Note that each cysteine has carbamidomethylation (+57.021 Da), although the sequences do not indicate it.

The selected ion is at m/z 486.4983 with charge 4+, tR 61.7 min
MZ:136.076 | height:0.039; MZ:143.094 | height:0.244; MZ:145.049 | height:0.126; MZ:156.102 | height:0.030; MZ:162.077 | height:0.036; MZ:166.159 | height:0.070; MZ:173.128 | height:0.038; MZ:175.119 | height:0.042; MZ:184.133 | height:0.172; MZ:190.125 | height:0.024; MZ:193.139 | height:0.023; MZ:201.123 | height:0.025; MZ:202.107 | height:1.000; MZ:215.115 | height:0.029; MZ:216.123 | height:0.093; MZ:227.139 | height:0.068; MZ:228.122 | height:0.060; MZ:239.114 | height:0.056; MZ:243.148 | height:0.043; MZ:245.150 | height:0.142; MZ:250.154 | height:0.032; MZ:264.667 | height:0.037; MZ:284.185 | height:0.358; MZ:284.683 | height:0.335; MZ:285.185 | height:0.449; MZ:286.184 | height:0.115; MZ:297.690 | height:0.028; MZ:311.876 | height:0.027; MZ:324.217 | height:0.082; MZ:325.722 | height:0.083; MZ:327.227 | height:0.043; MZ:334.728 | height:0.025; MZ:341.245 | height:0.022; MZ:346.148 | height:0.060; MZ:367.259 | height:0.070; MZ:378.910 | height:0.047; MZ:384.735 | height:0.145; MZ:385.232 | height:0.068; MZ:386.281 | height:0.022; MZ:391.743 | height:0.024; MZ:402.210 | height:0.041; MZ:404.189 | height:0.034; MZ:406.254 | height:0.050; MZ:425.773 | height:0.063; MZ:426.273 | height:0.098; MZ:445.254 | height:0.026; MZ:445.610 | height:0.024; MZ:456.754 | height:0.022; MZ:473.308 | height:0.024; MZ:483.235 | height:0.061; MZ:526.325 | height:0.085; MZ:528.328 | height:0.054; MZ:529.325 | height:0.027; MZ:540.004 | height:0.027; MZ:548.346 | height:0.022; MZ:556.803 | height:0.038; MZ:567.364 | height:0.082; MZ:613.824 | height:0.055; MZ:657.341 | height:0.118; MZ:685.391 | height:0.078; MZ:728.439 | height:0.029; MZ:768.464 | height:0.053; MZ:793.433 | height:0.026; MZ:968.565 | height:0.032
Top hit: HTPFFSNYRPQFFVR
Assignment confidence: good, 90%
PTMs: none | Mass error: +0.1 ppm | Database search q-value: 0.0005 | Protein: Elongation factor Tu, chloroplastic (Tuf1, D8LDT2) | Residues: 371-385 | Protein's organism: Ectocarpus siliculosus | Precursor neutral mass: 1941.964 Da | Stretches of unproven order: H1-T2, P3-F4, Y8-R9, P10-V14
Matched peaks: 175.12 y1 +R | 793.43 y6 | 556.80 y8++ +YR | 613.82 y9++ +N | 657.34 y10++ +S | 239.11 b2 +HT | 483.24 b4 +PF | 136.08 imm(Y)

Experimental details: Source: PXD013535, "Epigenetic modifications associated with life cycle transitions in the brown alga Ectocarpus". The sample comes from Ectocarpus siliculosus. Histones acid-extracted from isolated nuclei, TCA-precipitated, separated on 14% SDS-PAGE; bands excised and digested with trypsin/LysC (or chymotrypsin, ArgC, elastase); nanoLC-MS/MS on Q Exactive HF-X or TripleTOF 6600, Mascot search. Proteins were cut into peptides with trypsin. Peptides were fragmented with HCD and the spectra were recorded on Q Exactive HF-X.